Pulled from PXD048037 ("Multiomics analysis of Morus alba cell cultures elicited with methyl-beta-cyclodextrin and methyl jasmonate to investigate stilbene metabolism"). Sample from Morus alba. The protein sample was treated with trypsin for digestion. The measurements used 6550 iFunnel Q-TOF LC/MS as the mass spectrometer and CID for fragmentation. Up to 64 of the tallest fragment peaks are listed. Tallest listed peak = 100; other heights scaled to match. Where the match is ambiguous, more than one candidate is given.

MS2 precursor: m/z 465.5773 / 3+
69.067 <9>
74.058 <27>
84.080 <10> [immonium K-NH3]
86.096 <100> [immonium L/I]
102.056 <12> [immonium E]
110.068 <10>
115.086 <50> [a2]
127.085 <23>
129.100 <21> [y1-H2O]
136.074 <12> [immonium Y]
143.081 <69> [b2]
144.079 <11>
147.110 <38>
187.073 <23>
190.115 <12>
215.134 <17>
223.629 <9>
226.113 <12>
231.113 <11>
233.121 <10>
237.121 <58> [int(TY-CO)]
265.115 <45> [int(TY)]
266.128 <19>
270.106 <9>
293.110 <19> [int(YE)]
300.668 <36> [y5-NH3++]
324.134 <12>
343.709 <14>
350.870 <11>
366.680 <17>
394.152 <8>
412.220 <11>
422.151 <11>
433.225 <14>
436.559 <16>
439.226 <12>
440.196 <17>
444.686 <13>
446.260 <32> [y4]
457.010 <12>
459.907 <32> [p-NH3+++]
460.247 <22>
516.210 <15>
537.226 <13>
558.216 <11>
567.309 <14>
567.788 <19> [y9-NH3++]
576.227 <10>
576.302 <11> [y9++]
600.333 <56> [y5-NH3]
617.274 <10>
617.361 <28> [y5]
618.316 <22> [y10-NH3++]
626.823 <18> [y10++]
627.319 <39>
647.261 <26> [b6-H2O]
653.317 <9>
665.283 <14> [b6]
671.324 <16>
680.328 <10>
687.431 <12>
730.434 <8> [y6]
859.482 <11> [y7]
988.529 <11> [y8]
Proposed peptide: AATYEEIK(carb)DAIK, probability 90%
Mods: carbamylation on K8
Theoretical neutral mass: 1393.7089 Da
Precursor error: +0.8 ppm
Explained intensity: 55%
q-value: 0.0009
Residues whose order the peaks leave open: D9-K12